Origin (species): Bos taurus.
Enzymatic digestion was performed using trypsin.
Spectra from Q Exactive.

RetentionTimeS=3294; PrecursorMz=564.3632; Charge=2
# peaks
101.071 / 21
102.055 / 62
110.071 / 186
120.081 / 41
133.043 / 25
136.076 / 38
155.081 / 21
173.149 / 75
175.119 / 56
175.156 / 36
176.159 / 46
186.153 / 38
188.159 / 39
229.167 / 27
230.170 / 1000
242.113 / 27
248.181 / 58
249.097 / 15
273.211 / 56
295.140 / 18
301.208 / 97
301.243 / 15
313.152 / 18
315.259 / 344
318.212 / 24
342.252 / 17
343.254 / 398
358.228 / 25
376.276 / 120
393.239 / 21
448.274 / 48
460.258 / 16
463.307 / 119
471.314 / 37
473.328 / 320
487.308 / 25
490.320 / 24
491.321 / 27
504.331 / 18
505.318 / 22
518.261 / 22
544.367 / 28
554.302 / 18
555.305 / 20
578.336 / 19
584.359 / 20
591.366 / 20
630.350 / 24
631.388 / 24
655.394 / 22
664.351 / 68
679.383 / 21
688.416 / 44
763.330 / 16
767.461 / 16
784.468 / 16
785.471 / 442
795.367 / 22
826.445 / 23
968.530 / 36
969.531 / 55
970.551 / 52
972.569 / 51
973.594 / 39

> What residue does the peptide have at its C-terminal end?
Lysine, symbol K.

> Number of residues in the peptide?
Peptide length = 7 residues.

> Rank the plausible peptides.
  [TMT6plex]-IPGSAPK[TMT6plex] [probable]
  [TMT6plex]-LPGSAPK[TMT6plex] [unlikely]
These differ only by I and L, which have the same mass.

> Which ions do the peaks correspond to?
m/z 230.170: cleaved tag
m/z 242.113: int PGS
m/z 313.152: int PGSA
m/z 315.259: a1
m/z 343.254: b1
m/z 376.276: y1
m/z 393.239: y6^2
m/z 473.328: y2
m/z 544.367: y3
m/z 584.359: b4
m/z 655.394: b5
m/z 688.416: y5
m/z 767.461: y6-H2O
m/z 785.471: y6

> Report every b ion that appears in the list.
b1, b4 and b5.

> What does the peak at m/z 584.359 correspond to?
What appears at m/z 584.359 is b4, namely the first 4 residues (IPGS), charge 1+.

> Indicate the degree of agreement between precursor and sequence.
Theoretical m/z 564.3631; mass error +0.2 ppm.